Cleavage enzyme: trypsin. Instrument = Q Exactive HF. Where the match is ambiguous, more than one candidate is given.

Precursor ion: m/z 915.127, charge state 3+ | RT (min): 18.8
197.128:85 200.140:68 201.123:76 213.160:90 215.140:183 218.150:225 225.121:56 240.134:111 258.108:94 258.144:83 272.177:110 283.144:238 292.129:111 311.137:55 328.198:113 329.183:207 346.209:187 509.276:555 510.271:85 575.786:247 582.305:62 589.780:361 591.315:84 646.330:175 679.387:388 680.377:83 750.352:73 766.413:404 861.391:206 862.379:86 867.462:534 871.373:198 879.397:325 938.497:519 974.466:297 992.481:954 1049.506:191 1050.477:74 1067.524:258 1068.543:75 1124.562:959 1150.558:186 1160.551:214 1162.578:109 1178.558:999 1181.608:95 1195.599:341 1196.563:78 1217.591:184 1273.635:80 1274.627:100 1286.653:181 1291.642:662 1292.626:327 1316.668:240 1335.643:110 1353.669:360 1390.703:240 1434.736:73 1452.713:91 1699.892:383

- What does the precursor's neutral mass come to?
  By the relation M = (m/z − 1.00728) × 3, M is 2742.359 Da.

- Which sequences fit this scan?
  1) ELQEQHNIWIVGTAGEATSGIYQAK (confidence 99%)

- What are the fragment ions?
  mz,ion
200.14,y2-H2O
201.12,y2-NH3
213.16,internal IV
215.14,a2
218.15,y2
225.12,b2-H2O
240.13,internal VGT-H2O
258.11,internal QE
258.14,internal VGT
292.13,internal YQ
328.20,y3-H2O
329.18,y3-NH3
346.21,y3
509.28,y4
589.78,b9²⁺
646.33,b10²⁺
679.39,y6
766.41,y7
861.39,b7-H2O
862.38,b7-NH3
867.46,y8
879.40,b7
938.50,y9
974.47,b8-H2O
992.48,b8
1067.52,y10
1124.56,y11
1160.55,b9-H2O
1178.56,b9
1195.60,y12
1273.64,b10-H2O
1274.63,b10-NH3
1291.64,b10
1335.64,y14-H2O
1353.67,y14
1390.70,b11
1434.74,y15-H2O

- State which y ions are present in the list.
  y2, y3, y4, y6, y7, y8, y9, y10, y11, y12 and y14.

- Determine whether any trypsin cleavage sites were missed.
  No, none.

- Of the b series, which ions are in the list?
  b7, b8, b9, b10 and b11.

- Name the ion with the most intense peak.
  The peak at m/z 1178.558 is assigned to b9, which represents the first 9 residues (ELQEQHNIW), charge 1+.